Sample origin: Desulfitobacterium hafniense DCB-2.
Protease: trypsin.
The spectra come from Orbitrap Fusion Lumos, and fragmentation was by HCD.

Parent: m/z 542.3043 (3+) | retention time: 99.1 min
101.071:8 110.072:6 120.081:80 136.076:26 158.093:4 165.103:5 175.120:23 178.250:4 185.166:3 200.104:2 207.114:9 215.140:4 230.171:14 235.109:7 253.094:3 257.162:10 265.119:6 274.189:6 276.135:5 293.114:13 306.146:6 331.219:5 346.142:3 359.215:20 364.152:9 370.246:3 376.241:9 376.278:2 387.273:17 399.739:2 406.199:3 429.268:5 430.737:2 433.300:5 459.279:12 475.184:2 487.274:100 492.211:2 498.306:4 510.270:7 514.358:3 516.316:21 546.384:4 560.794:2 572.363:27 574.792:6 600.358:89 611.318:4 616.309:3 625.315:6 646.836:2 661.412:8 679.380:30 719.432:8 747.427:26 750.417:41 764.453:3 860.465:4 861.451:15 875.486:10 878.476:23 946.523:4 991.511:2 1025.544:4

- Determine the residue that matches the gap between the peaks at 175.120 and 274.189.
  The observed gap, 99.069, agrees with the residue mass of valine (V), 99.068.

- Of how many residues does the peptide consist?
  A total of 11 residues.

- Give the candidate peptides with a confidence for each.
  [TMT6plex]-EQLFQAYEIVR (almost certain, 99%)

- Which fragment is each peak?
  101.071 Imm-Q | 120.081 Imm-F | 136.076 Imm-Y | 158.093 y_1-NH3 | 175.120 y_1 | 200.104 int QA | 207.114 int AY-CO | 230.171 whole tag | 235.109 int AY | 257.162 y_2-NH3 | 265.119 int YE-CO | 274.189 y_2 | 276.135 int FQ | 293.114 int YE | 331.219 a_1 | 346.142 int AYE-H2O | 359.215 b_1 | 364.152 int AYE | 370.246 y_3-NH3 | 387.273 y_3 | 406.199 int YEI | 430.737 y_7-H2O++ | 459.279 a_2 | 487.274 b_2 | 492.211 int QAYE | 498.306 y_4-H2O | 516.316 y_4 | 572.363 a_3 | 600.358 b_3 | 679.380 y_5 | 719.432 a_4 | 747.427 b_4 | 750.417 y_6 | 860.465 y_7-H2O | 861.451 y_7-NH3 | 875.486 b_5 | 878.476 y_7 | 946.523 b_6 | 1025.544 y_8